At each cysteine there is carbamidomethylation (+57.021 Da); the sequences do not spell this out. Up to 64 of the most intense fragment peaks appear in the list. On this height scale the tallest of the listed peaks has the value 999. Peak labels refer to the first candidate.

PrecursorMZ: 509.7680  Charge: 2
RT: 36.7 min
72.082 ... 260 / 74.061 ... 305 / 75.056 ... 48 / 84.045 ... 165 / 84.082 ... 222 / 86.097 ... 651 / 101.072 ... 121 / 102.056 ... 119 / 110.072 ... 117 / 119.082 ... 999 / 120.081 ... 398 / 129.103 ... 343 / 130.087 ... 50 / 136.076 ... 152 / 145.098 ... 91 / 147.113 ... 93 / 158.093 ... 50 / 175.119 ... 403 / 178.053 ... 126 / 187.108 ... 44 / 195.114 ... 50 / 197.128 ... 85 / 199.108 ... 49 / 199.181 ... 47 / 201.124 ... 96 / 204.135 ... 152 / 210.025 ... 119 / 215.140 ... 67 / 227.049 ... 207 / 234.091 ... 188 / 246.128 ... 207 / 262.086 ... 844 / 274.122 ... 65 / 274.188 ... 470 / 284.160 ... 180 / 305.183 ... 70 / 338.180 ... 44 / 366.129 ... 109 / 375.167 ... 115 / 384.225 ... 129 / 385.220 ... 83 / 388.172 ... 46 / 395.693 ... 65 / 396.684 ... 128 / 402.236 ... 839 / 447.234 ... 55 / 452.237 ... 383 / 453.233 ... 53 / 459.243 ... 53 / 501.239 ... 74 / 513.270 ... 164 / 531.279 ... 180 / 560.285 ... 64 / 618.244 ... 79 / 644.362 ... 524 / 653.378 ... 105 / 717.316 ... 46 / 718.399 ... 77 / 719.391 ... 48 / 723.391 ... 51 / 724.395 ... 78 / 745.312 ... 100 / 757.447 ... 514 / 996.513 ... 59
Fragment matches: {"y1": 147.11, "y2": 204.14, "y3": 305.18, "y4": 402.24, "y5": 531.28, "y6": 644.36, "y7": 757.45, "y8^2+": 459.24, "b2": 262.09, "b3": 375.17, "y1-H2O": 129.10, "y1-NH3": 130.09, "y2-NH3": 187.11, "y4-H2O": 384.23, "y5-H2O": 513.27, "a1": 74.06, "a2": 234.09, "int(PT)": 199.11, "int(CI-CO)": 246.13, "int(CI)": 274.12, "imm. E-H2O": 84.05, "imm. K-NH3": 84.08, "imm. L/I": 86.10, "imm. E": 102.06}
Leading candidate: TCILEPTGK
Match confidence: almost certain
Alternatives: -
Modifications: only the fixed ones | Elemental formula: C43H75N11O15S | Calculated monoisotopic mass: 1017.5165 Da | Bond coverage: 8 of 8 | Species: Homo sapiens | Residues the ladder does not order: none

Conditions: Source species: Homo sapiens. Recorded for this sample: treatment: SP1 motif DNA; method: label-free; reduction/alkylation: DTT and iodoacetamide. The protein sample was treated with trypsin for digestion. Spectra were acquired by HCD fragmentation.